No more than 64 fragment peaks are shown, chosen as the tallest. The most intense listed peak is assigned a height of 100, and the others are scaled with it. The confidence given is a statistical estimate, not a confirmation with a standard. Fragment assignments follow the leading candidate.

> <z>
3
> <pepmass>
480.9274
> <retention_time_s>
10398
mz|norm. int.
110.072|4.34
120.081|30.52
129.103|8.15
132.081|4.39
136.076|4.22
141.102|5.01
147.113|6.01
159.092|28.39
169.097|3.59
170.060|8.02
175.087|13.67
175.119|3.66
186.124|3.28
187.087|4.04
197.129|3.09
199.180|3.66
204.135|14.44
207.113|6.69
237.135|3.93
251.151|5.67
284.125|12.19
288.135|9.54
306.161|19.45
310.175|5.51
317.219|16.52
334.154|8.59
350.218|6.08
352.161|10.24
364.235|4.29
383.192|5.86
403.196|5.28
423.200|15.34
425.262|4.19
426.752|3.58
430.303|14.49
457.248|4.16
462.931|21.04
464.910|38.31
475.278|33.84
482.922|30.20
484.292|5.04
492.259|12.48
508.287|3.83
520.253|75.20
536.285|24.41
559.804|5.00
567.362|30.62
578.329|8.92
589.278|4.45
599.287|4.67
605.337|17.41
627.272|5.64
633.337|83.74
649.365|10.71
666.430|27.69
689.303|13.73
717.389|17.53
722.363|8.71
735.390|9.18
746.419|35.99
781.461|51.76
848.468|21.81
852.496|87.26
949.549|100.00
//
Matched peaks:
  147.113 y1
  204.135 y2
  317.219 y3
  430.303 y4
  567.362 y5
  666.430 y6
  781.461 y7
  852.496 y8
  426.752 y8^2
  949.549 y9
  475.278 y9^2
  457.248 y12^3
  589.278 b5
  129.103 y1-H2O
  186.124 y2-H2O
  559.804 y10-NH3^2
  633.337 y11-NH3^2
  288.135 b3-H2O
  141.102 int(PA-CO)
  169.097 int(PA)
  237.135 int(VH)
  251.151 int(HI)
  284.125 int(PAD)
  306.161 int(FW-CO)
  334.154 int(FW)
  350.218 int(VHI)
  352.161 int(DVH)
  364.235 int(HII)
  383.192 int(PADV)
  423.200 int(ADVH)
  520.253 int(PADVH)
  110.072 imm(H)
  120.081 imm(F)
  159.092 imm(W)
Putative IDs: {"ASFWPADVHIIGK": "firm, 99%"}
Theoretical neutral mass: 1439.7561 Da
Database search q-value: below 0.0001
Species: Toxoplasma gondii
Observed mass: 1439.760 Da
Residues the ladder does not order: S2-W4

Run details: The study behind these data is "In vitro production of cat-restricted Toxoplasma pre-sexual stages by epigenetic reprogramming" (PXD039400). Organisms in this study: Homo sapiens and Toxoplasma gondii RH. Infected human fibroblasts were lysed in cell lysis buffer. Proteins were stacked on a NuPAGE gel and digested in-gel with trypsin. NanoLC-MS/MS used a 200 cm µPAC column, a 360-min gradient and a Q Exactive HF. Experimental condition: strain: RH AP2XII-1 mAID / AP2XI-2 mAID; material: infected human foreskin fibroblast cells; genotype: AP2XII-1 and AP2XI-2 conditional double knockdown (auxin-inducible degron); treatment: indole-3-acetic acid (AP2 depletion); time: 48 h; medium: DMEM with 10% fetal bovine serum. Digest: trypsin. Analysis was carried out on Q Exactive HF.